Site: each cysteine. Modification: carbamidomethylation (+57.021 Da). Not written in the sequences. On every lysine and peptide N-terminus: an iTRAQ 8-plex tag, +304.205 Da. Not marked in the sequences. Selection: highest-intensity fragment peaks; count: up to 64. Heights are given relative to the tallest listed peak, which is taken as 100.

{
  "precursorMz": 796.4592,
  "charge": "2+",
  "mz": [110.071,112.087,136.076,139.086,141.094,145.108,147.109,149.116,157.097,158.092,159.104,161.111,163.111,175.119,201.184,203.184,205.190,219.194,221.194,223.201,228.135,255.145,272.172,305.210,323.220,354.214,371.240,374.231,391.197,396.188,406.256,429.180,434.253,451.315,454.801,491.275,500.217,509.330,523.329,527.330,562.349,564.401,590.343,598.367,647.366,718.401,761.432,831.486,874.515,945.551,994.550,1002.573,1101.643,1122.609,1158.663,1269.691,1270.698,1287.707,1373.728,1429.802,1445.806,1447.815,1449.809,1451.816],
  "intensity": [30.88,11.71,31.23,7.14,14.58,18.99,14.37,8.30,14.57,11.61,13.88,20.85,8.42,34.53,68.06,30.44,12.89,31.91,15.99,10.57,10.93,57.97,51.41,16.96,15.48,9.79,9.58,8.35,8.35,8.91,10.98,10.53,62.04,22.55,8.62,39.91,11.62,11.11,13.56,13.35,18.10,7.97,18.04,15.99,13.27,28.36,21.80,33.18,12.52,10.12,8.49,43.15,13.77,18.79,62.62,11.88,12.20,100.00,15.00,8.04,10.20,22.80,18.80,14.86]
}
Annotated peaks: {"112.087": "imm(R-NH3)", "136.076": "imm(Y)", "157.097": "internal GV", "158.092": "y1-NH3", "175.119": "y1", "228.135": "internal VGA", "255.145": "y2-NH3", "272.172": "y2", "305.210": "tag ion", "354.214": "y3-NH3", "371.240": "y3", "391.197": "internal YAGV", "406.256": "a1", "434.253": "b1", "491.275": "b2", "527.330": "y5", "562.349": "a3", "590.343": "b3", "598.367": "y6", "647.366": "b4", "718.401": "b5", "761.432": "y7", "831.486": "b6", "874.515": "y8", "945.551": "y9", "994.550": "b7", "1002.573": "y10", "1101.643": "y11", "1122.609": "b9", "1158.663": "y12"}
Rank 1: EGVGALYAGVVPR (high, 99%)
Modifications: only the fixed ones; Calculated monoisotopic mass: 1590.9036 Da; Bond coverage: 12 of 12; Source protein: Uncharacterized protein (PTTT1_LOCUS45401, A0A8J9SV17); Observed mass: 1590.904 Da; Order taken from the database: none

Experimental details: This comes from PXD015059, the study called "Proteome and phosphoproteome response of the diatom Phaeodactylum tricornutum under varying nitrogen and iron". Sample source (organism): Phaeodactylum tricornutum. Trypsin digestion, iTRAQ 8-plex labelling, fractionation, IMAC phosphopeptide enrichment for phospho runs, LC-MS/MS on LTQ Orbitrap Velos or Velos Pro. Recorded for this sample: material: cells. The protease used was trypsin. Source instrument: LTQ Orbitrap Velos.